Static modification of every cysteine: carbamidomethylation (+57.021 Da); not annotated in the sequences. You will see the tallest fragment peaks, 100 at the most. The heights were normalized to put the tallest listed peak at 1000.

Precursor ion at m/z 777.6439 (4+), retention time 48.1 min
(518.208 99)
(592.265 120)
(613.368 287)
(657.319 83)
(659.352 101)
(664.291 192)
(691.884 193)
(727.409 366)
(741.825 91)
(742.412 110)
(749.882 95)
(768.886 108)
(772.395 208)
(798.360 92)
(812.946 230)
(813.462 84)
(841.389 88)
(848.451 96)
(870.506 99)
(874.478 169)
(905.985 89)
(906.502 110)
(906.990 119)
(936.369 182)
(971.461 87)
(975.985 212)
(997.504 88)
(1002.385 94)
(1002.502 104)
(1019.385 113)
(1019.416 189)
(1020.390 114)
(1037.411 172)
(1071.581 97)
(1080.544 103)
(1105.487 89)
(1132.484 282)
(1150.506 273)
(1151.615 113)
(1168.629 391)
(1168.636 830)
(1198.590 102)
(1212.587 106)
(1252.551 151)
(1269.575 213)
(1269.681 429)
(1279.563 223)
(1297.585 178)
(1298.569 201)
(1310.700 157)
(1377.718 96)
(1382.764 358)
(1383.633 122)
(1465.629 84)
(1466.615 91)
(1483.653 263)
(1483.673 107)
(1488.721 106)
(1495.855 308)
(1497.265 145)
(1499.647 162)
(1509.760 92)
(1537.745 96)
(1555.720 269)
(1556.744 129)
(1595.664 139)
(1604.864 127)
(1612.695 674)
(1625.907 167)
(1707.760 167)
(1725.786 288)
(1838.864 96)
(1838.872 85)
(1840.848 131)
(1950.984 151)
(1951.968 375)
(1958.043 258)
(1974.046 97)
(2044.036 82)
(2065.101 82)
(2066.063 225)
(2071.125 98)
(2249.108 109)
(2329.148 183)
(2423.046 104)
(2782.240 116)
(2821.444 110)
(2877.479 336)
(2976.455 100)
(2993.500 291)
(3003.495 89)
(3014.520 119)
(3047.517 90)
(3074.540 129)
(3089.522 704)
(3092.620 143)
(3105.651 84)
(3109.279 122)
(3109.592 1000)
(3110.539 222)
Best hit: NN[Deamidated]GGGHFNHTLFWEILTPGGSKEPVGNVK
Estimated probability: 0.80
Close rivals: NNGGGHFN[Deamidated]HTLFWEILTPGGSKEPVGNVK 0.10
Same sequence; the site is what is uncertain.
Observed mass: 3106.546 Da
Peak annotations (first sequence): 613.368 y6; 691.884 y14^2; 742.412 y7; 812.946 y16^2; 870.506 y8; 905.985 y17^2; 936.369 b9; 1019.416 b10-18; 1020.390 b10-17; 1037.411 b10; 1071.581 y11; 1132.484 b11-18; 1150.506 b11; 1151.615 y12-17; 1168.629 y12; 1269.575 a12; 1269.681 y13; 1279.563 b12-18; 1297.585 b12; 1382.764 y14; 1465.629 b13-18; 1466.615 b13-17; 1483.653 b13; 1495.855 y15; 1497.265 y28^2; 1595.664 b14-17; 1612.695 b14; 1707.760 b15-18; 1725.786 b15; 1838.864 b16; 1958.043 y18; 2071.125 y19; 2821.444 y26; 2976.455 y28-17; 2993.500 y28

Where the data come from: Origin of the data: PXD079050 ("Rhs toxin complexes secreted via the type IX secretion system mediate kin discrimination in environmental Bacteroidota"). The biological material was derived from Chryseobacterium nematophagum. Conditions of this sample: material: culture supernatant (secreted proteins); time: overnight culture; extract: TCA precipitation. Digestion was done with trypsin. Instrument used: timsTOF HT.